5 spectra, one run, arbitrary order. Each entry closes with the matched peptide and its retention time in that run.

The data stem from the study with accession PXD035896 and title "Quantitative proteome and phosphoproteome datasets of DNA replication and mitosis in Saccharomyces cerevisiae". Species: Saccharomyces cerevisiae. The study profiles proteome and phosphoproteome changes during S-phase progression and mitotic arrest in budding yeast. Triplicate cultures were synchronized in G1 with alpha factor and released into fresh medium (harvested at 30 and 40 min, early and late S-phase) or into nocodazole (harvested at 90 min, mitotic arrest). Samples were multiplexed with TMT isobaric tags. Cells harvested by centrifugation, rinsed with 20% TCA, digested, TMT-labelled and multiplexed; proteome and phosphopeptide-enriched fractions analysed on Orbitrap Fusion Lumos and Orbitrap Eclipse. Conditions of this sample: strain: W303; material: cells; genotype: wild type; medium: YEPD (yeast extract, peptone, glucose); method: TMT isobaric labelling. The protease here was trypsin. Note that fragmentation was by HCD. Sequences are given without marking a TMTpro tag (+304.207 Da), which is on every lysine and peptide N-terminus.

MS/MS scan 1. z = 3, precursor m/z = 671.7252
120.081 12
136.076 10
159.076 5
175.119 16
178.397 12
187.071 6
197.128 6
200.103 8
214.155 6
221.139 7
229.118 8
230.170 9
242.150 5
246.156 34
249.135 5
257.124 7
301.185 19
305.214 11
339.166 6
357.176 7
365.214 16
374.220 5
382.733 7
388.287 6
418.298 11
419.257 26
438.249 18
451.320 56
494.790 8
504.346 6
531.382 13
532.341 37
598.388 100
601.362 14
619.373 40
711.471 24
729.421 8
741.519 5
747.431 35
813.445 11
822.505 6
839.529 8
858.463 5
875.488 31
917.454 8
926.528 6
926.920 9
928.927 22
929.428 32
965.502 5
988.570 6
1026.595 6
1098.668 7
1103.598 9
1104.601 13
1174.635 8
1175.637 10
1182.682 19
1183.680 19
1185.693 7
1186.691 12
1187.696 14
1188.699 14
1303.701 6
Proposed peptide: NLSQQLDAQIFK
Assignment confidence: 99%
Fragment matches:
120.08  immonium F
159.08  internal DA-28
187.07  internal DA
200.10  internal AQ
214.16  internal QL-28
229.12  internal LD
242.15  internal QL
257.12  internal QQ
305.21  tag ion
357.18  internal QLD
419.26  b1
451.32  y1
504.35  a2
532.34  b2
598.39  y2
601.36  b3-18
619.37  b3
711.47  y3
729.42  b4-18
747.43  b4
822.51  y4-17
839.53  y4
858.46  b5-17
875.49  b5
988.57  b6
1103.60  b7
1104.60  b7+i
1174.64  b8
1175.64  b8+i
Elution time: 49.4 minutes

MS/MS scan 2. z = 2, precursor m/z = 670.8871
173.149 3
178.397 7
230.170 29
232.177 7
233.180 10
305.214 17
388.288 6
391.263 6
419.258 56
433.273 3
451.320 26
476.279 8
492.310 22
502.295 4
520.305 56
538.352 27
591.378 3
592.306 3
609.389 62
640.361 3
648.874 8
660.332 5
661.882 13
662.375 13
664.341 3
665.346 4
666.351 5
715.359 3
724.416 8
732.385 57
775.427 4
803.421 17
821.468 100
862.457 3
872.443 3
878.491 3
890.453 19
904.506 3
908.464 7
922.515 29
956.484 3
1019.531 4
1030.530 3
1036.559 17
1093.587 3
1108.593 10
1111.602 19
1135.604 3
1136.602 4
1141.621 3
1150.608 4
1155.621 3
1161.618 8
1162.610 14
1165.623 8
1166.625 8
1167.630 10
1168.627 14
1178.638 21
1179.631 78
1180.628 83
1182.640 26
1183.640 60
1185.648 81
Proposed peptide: NTPDASK
Assignment confidence: 99%
Fragment matches:
305.21  tag ion
391.26  a1
419.26  b1
451.32  y1
492.31  a2
502.30  b2-18
520.31  b2
538.35  y2
591.38  y3-18
609.39  y3
661.88  parent-18(2+)
662.38  parent-17(2+)
715.36  b4-17
724.42  y4
732.39  b4
775.43  a5
803.42  b5
821.47  y5
862.46  a6
872.44  b6-18
890.45  b6
904.51  y6-18
922.52  y6
Elution time: 6.4 minutes

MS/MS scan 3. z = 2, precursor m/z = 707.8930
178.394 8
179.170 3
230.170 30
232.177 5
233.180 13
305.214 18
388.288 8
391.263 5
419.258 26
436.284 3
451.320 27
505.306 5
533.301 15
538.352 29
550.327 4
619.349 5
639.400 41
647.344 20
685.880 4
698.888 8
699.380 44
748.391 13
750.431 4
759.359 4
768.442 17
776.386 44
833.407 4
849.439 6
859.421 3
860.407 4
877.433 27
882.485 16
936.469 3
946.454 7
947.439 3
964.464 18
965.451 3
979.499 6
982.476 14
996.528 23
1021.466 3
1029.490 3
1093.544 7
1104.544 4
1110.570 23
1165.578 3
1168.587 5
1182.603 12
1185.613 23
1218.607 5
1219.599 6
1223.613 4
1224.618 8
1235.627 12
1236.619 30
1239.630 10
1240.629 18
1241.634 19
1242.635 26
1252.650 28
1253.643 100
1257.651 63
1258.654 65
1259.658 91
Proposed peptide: NNNETSK
Assignment confidence: 99%
Fragment matches:
305.21  tag ion
391.26  a1
419.26  b1
451.32  y1
505.31  a2
533.30  b2
538.35  y2
619.35  a3
639.40  y3
647.34  b3
698.89  parent-18(2+)
699.38  parent-17(2+)
748.39  a4
750.43  y4-18
759.36  b4-17
768.44  y4
776.39  b4
849.44  a5
859.42  b5-18
860.41  b5-17
877.43  b5
882.49  y5
936.47  a6
946.45  b6-18
947.44  b6-17
964.46  b6
979.50  y6-17
996.53  y6
Elution time: 4.7 minutes

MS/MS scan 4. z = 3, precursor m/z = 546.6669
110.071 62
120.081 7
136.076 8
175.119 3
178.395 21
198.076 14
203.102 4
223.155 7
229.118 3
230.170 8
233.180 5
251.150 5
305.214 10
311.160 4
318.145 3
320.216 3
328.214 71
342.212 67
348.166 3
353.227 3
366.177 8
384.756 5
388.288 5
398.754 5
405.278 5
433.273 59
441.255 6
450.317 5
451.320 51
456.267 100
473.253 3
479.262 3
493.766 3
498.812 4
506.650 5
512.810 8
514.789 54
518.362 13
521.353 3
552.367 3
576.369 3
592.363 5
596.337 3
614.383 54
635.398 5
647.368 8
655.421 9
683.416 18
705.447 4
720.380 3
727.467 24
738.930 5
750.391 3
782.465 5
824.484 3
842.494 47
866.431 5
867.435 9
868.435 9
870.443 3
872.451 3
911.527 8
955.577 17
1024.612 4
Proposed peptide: QLHIDLYK
Assignment confidence: 99%
Fragment matches:
110.07  immonium H
136.08  immonium Y
223.16  internal LH-28
229.12  internal ID
251.15  internal LH
305.21  tag ion
342.21  b3(2+)
366.18  internal HID
398.75  b4(2+)
405.28  a1
433.27  b1
451.32  y1
456.27  b5(2+)
479.26  internal LHID
512.81  b6(2+)
518.36  a2
614.38  y2
655.42  a3
683.42  b3
727.47  y3
824.48  y4-18
842.49  y4
911.53  b5
955.58  y5
1024.61  b6
Elution time: 32.9 minutes

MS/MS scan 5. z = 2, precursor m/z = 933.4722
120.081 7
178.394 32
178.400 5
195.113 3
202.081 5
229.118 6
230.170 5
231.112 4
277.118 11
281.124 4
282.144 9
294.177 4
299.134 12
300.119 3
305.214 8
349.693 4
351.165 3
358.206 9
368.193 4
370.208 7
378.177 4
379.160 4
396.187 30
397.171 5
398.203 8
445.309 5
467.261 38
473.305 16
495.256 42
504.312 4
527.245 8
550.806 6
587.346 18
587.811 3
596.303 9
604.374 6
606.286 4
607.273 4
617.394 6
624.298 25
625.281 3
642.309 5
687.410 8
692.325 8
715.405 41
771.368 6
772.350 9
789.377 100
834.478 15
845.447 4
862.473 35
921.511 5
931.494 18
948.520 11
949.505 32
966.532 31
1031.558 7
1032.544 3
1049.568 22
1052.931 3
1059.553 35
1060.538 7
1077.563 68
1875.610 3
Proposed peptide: PANQFSQPPSNVEF
Assignment confidence: 99%
Fragment matches:
120.08  immonium F
195.11  internal PP
202.08  internal SN
229.12  internal VE
277.12  y2-18
281.12  internal PSN-18
282.14  internal PPS
299.13  internal PSN
305.21  tag ion
396.19  internal PPSN
398.20  internal PSNV
445.31  a2
473.31  b2
495.26  internal PPSNV
527.25  internal PSNVE
587.35  b3
624.30  internal PPSNVE
687.41  a4
692.33  y6
715.41  b4
771.37  y7-18
772.35  y7-17
789.38  y7
834.48  a5
845.45  b5-17
862.47  b5
921.51  a6
931.49  b6-18
949.51  b6
1049.57  a7
1059.55  b7-18
1060.54  b7-17
1077.56  b7
Elution time: 37.2 minutes